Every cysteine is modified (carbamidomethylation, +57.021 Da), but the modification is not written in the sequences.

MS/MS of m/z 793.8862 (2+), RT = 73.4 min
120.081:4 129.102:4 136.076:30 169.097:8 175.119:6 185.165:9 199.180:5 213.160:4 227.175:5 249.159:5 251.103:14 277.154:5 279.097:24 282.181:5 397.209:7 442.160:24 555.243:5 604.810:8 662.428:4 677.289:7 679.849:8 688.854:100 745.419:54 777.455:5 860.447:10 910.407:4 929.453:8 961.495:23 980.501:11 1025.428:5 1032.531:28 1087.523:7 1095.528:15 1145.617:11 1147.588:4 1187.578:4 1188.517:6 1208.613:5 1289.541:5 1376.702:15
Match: DYYLATDPSTTAIR [99%]
PTMs: none
Precursor mass error: -2.9 ppm
Share of listed intensity explained: 47%
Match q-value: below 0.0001
Measured neutral mass: 1585.758 Da
Annotated peaks: 175.119 y1 +R, 745.419 y7, 860.447 y8 +D, 961.495 y9 +T, 1032.531 y10 +A, 1145.617 y11 +L, 279.097 b2 +DY, 442.160 b3 +Y, 555.243 b4 +L, 251.103 a2, 249.159 YL-CO internal, 277.154 YL internal, 136.076 imm. Y

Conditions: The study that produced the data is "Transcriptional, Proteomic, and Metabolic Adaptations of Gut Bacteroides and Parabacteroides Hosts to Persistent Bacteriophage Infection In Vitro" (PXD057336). Digestion enzyme: trypsin. Fragmentation by HCD; spectra measured on Orbitrap Exploris 480.